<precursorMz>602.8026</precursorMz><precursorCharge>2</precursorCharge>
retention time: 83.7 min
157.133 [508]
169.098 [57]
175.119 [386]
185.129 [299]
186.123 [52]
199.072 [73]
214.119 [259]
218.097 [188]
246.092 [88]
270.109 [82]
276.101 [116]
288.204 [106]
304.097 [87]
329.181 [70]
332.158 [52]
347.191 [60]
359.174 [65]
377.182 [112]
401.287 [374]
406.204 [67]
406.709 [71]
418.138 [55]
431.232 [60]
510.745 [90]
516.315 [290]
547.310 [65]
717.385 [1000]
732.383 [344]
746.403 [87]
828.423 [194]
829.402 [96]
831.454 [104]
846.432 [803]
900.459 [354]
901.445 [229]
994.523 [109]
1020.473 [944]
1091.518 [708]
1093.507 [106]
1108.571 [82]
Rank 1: LAC(+71.04)ENTDLVR, fairly confident, 90%
Formula: C49H85N15O18S | Calculated mass: 1203.5918 Da | Intensity explained: 63% | Cleavages seen: 5 of 9 | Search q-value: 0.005 | Observed mass: 1203.591 Da | Order not shown by the fragments: N5-V9
Peak identities: a2 (157.13); y1 (175.12); b2 (185.13); int AC(+71.04)-CO (218.10); int AC(+71.04) (246.09); int C(+71.04)E-CO (276.10); int C(+71.04)E (304.10); b3 (359.17); int C(+71.04)EN (418.14); y8²⁺ (510.75); y6 (717.39); y7-H2O (828.42); y7-NH3 (829.40); y7 (846.43); y8 (1020.47); y9 (1091.52)

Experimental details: Hand-picked colonies rinsed in filtered seawater, collected on 0.2 µm filters and flash frozen; SDS protein extraction, tube-gel trypsin digestion; 4 h C18 nanoLC gradient on a Q Exactive HF, MS1 m/z 380-1280, data-dependent acquisition. The digest was prepared with trypsin. The mass spectrometer used for acquisition was Q Exactive HF.